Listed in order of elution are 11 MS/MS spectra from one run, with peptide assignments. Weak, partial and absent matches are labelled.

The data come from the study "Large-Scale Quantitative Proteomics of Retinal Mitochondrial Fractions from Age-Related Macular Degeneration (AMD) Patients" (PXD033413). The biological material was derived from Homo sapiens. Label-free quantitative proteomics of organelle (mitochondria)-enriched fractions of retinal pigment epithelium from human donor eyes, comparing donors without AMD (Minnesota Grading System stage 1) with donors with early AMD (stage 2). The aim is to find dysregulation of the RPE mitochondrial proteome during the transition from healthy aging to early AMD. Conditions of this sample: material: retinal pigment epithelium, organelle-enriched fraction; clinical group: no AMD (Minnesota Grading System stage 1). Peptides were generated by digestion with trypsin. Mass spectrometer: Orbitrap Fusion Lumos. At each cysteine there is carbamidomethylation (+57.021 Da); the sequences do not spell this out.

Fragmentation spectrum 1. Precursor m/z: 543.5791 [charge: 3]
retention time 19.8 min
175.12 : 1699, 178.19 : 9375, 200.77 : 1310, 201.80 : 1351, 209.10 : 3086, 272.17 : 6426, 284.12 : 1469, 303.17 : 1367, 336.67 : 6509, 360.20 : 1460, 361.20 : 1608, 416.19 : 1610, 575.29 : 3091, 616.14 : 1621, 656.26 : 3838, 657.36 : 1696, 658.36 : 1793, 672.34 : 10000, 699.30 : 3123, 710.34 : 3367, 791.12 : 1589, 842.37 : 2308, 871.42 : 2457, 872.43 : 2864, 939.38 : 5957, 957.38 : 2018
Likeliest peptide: EEGSRDPADPSQQGR (strong, 90%)
Protein: Pleckstrin homology domain-containing family G member 3 (PLEKHG3, A1L390) | Measured neutral mass: 1627.715 Da | Residues the ladder does not order: E1-A8, S11-Q12
Peaks accounted for: 175.12 y1, 284.12 int DPA, 336.67 y6^2, 360.20 y3, 416.19 int GSRD, 575.29 y5, 656.26 b6-H2O, 672.34 y6, 699.30 b13^2, 842.37 b8, 939.38 b9-H2O, 957.38 b9

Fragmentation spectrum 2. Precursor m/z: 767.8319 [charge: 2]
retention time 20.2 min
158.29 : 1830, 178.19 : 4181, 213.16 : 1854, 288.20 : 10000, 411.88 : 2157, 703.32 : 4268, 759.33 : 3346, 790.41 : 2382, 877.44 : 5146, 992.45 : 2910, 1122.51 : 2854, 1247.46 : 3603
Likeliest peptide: SPDNEDSGDSKDIR (strong, 90%)
Protein: Golgi phosphoprotein 3-like (GOLPH3L, Q9H4A5) | Measured neutral mass: 1533.649 Da | Residues the ladder does not order: S1-E5, G8-D12, I13-R14
Peaks accounted for: 288.20 y2, 759.33 precursor-NH3^2, 790.41 y7, 877.44 y8, 992.45 y9, 1247.46 b12

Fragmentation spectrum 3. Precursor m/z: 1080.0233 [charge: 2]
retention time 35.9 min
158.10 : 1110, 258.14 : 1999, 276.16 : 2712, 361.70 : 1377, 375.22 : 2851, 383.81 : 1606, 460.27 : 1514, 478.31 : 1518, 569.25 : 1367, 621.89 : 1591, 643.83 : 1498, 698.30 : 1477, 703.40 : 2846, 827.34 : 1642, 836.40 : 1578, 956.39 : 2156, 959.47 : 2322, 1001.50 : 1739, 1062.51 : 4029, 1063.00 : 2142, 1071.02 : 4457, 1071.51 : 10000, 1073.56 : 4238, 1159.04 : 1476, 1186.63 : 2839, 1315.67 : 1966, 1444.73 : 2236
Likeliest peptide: QLDDKDEEINQQSQLVEK (strong, 90%)
Protein: Kinesin-1 heavy chain (KIF5B, P33176) | Measured neutral mass: 2158.032 Da | Residues the ladder does not order: Q1-D6, N10-Q12, S13-L15, E17-K18
Peaks accounted for: 258.14 y2-H2O, 276.16 y2, 375.22 y3, 698.30 b6-NH3, 703.40 y6, 827.34 b7-NH3, 956.39 b8-NH3, 1071.02 precursor-H2O^2, 1071.51 precursor-NH3^2, 1073.56 y9, 1186.63 y10, 1315.67 y11, 1444.73 y12

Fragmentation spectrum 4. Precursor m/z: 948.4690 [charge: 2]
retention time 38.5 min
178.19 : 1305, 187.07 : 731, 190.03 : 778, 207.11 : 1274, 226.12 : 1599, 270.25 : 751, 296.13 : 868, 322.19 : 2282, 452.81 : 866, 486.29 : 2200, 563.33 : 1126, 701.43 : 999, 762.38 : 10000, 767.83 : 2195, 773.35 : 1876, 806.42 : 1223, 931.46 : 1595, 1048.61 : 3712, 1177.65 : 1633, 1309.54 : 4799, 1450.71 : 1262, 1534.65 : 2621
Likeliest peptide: GEVCCIEPLHSKPELK (strong, 90%)
Protein: Vacuolar protein sorting-associated protein 8 homolog (VPS8, Q8N3P4) | Measured neutral mass: 1894.923 Da | Residues the ladder does not order: G1-E2, V3-I6, P8-H10, S11-K12, P13-K16
Peaks accounted for: 187.07 b2, 486.29 y4, 563.33 int PLHSK, 701.43 y6, 1048.61 y9, 1177.65 y10

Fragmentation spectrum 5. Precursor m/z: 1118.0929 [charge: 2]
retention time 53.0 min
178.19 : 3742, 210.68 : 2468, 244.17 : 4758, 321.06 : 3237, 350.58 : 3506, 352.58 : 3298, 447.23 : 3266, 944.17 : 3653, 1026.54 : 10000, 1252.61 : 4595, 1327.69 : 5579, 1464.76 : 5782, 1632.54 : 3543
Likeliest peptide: TSTVAPTIHTTVPSPTTTPTPK (weak, 60%)
Measured neutral mass: 2234.171 Da
Peaks accounted for: 244.17 y2, 1026.54 y10, 1327.69 y13, 1464.76 y14

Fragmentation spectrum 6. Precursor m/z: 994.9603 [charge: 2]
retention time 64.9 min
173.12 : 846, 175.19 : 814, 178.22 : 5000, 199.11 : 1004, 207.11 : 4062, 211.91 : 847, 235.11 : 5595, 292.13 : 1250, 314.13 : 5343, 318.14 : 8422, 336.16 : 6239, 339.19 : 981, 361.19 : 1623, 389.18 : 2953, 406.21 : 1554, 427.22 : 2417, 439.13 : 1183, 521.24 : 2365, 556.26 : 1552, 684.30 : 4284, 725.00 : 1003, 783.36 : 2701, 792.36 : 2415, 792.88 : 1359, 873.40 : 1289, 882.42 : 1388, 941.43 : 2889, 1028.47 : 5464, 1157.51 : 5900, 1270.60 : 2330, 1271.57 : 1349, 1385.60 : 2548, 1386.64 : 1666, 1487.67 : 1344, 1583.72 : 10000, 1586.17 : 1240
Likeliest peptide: TPLEDYSGECFRKVCK (strong, 90%)
Protein: Probable ATP-dependent RNA helicase DHX37 (DHX37, Q8IY37) | Measured neutral mass: 1987.906 Da | Residues the ladder does not order: T1-P2, L3-D5, S7-K13, V14-K16
Peaks accounted for: 199.11 b2, 389.18 y3-NH3, 406.21 y3, 556.26 b5, 783.36 b13-H2O^2, 792.36 b13^2, 1270.60 y10, 1583.72 b13
Probably co-isolated: YATAPTDIESGTVYDCVK, 2+, precursor 995.45. Ions: 235.11 b2, 336.16 b3, 521.24 y4, 684.30 y5, 941.43 y8, 1028.47 y9, 1157.51 y10

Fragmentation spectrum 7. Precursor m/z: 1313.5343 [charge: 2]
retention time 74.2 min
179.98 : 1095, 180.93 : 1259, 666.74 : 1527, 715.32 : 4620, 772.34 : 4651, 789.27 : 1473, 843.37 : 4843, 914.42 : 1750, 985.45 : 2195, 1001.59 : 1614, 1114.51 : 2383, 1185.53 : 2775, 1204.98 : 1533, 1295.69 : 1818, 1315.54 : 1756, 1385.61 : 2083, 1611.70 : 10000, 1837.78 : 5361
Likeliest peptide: FSFCCSPEPEAEAEAAAGPGPCER (strong, 90%)
Protein: Sequestosome-1 (SQSTM1, Q13501) | Measured neutral mass: 2625.054 Da | Residues the ladder does not order: F1-S6, P7-E8, P9-E10, A11-E12, P19-R24
Peaks accounted for: 715.32 y6, 772.34 y7, 789.27 b6, 843.37 y8, 914.42 y9, 985.45 y10, 1114.51 y11, 1185.53 y12, 1385.61 y14, 1611.70 y16, 1837.78 y18

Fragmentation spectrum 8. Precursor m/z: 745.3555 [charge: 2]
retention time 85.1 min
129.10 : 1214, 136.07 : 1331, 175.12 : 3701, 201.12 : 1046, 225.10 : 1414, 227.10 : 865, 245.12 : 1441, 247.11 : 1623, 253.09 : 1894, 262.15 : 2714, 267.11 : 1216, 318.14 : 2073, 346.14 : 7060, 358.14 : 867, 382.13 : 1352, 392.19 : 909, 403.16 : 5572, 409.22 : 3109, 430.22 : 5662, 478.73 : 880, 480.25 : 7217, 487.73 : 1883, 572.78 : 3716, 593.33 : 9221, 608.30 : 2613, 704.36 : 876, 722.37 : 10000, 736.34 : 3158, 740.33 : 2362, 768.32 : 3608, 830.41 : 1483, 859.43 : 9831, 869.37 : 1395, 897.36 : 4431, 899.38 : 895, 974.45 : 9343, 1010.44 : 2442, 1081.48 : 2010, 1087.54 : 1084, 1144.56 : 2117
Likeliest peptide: (pyro)-QYAGLDHELAFSR (very strong, 99%)
Protein: Sigma non-opioid intracellular receptor 1 (SIGMAR1, Q99720) | Measured neutral mass: 1488.696 Da | Residues the ladder does not order: Q1-Y2
Peaks accounted for: 136.07 Y immonium, 175.12 y1, 225.10 int DH-CO, 245.12 y2-NH3, 247.11 a2, 253.09 int DH, 262.15 y2, 267.11 int HE, 318.14 a3, 346.14 b3, 382.13 int DHE, 392.19 y3-NH3, 403.16 b4, 409.22 y3, 430.22 y7^2, 478.73 y8-H2O^2, 480.25 y4, 487.73 y8^2, 572.78 y10^2, 593.33 y5, 608.30 y11^2, 704.36 y6-H2O, 722.37 y6, 736.34 precursor-H2O^2, 740.33 a7, 768.32 b7, 859.43 y7, 869.37 a8, 897.36 b8, 974.45 y8, 1010.44 b9, 1081.48 b10, 1087.54 y9, 1144.56 y10

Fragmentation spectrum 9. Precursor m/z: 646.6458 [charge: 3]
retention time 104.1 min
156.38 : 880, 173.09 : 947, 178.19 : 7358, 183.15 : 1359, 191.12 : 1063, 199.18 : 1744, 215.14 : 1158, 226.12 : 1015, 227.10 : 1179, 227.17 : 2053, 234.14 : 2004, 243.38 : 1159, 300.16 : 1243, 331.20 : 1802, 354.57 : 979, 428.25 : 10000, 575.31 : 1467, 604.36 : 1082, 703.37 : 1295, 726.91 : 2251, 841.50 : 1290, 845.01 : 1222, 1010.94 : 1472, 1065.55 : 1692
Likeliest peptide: EDLLSHFYETGAFPPSK (strong, 90%)
Protein: Acyl-CoA:lysophosphatidylglycerol acyltransferase 1 (LPGAT1, Q92604) | Measured neutral mass: 1936.916 Da | Residues the ladder does not order: E1-T10, G11-A12, S16-K17
Peaks accounted for: 234.14 y2, 331.20 y3, 428.25 y4, 575.31 y5, 703.37 y7

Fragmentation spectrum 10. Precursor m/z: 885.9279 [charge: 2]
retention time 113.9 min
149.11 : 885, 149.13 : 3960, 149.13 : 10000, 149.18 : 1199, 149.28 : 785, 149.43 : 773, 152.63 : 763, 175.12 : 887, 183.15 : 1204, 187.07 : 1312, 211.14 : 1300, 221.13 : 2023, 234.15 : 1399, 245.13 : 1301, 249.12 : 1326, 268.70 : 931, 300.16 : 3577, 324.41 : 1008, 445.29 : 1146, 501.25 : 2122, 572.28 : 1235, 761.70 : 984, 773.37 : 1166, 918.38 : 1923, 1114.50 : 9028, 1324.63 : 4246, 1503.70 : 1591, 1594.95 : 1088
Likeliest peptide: DAIFPIPVACDAPCPK (strong, 90%)
Protein: Thrombospondin type-1 domain-containing protein 7A (THSD7A, Q9UPZ6) | Measured neutral mass: 1769.841 Da | Residues the ladder does not order: D1-A2, P5-I6, P7-V8, A9-D11, P13-K16
Peaks accounted for: 187.07 b2, 300.16 b3, 501.25 y4, 572.28 y5, 918.38 y8, 1114.50 y10, 1324.63 y12

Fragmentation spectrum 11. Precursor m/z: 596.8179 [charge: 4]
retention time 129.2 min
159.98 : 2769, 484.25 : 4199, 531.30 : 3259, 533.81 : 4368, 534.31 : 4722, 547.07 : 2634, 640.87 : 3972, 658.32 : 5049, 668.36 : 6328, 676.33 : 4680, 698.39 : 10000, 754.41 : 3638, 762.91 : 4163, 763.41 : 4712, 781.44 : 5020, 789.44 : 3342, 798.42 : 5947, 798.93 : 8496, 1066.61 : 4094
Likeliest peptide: QIGYDVLAEDTITALLHNNRK (strong, 90%)
Protein: Inositol 1,4,5-trisphosphate-gated calcium channel ITPR1 (ITPR1, Q14643) | Measured neutral mass: 2383.242 Da | Residues the ladder does not order: Q1-V6, T11-I12, T13-L15, N18-K21
Peaks accounted for: 531.30 y4, 533.81 y9^2, 534.31 y9^2 13C, 640.87 y11^2, 658.32 b6-H2O, 668.36 y5, 676.33 b6, 698.39 y12^2, 754.41 y13-NH3^2, 762.91 y13^2, 763.41 y13^2 13C, 781.44 y6, 798.42 y14^2, 798.93 y14^2 13C, 1066.61 y9